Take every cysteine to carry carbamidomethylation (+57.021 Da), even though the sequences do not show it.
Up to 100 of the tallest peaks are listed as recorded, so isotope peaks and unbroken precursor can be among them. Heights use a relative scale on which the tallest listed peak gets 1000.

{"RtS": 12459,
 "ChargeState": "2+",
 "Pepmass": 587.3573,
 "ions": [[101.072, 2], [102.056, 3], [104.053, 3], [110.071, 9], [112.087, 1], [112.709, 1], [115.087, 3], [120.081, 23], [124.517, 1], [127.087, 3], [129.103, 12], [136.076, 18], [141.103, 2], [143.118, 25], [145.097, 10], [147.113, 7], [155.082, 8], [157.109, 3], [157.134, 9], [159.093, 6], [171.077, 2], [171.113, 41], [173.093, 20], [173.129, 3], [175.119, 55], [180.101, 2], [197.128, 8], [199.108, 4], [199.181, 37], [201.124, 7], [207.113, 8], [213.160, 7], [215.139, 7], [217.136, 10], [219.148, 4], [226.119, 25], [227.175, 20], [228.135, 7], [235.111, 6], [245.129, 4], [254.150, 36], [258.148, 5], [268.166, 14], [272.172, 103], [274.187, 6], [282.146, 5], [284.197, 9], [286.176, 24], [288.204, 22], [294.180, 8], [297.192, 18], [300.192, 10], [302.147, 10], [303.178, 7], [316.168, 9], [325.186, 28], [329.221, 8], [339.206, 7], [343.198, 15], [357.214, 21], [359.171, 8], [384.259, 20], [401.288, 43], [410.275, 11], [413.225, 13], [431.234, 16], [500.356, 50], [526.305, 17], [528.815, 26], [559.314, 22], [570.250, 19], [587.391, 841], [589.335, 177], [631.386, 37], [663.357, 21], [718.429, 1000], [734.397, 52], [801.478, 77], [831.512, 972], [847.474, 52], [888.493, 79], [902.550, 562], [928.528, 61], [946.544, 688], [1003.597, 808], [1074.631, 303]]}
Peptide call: VATALMSVILR
How sure: confident
Modifications: none
Elemental formula: C52H96N14O14S
Calculated monoisotopic mass: 1172.6951 Da
Precursor error: +4.2 ppm
Intensity explained: 62%
Cleavages seen: 9 of 10
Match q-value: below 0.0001
Residues whose order the peaks leave open: M6-S7
Assigned peaks: 175.119 is y1 | 288.204 is y2 | 401.288 is y3 | 500.356 is y4 | 718.429 is y6 | 831.512 is y7 | 902.550 is y8 | 1003.597 is y9 | 1074.631 is y10 | 171.113 is b2 | 343.198 is b4 | 157.109 is y1-H2O | 384.259 is y3-NH3 | 528.815 is y10-H2O++ | 254.150 is b3-H2O | 325.186 is b4-H2O | 143.118 is a2 | 145.097 is internal-AT-CO | 155.082 is internal-AT-H2O | 173.093 is internal-AT | 199.181 is internal-IL-CO | 213.160 is internal-VI | 227.175 is internal-IL | 268.166 is internal-TAL-H2O | 286.176 is internal-TAL | 300.192 is internal-SVI | 316.168 is internal-ALM | 357.214 is internal-ATAL | 431.234 is internal-LMSV | 104.053 is imm M | 112.087 is imm R-NH3

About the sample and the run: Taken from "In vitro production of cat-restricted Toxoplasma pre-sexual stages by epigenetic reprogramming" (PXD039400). The study's record names Homo sapiens and Toxoplasma gondii RH. Experimental condition: strain: RH AP2XII-1 mAID / AP2XI-2 mAID; material: infected human foreskin fibroblast cells; genotype: AP2XII-1 and AP2XI-2 conditional double knockdown (auxin-inducible degron); treatment: indole-3-acetic acid (AP2 depletion); time: 48 h; medium: DMEM with 10% fetal bovine serum. The protein sample was treated with trypsin for digestion. The experiment used Q Exactive HF as its mass spectrometer.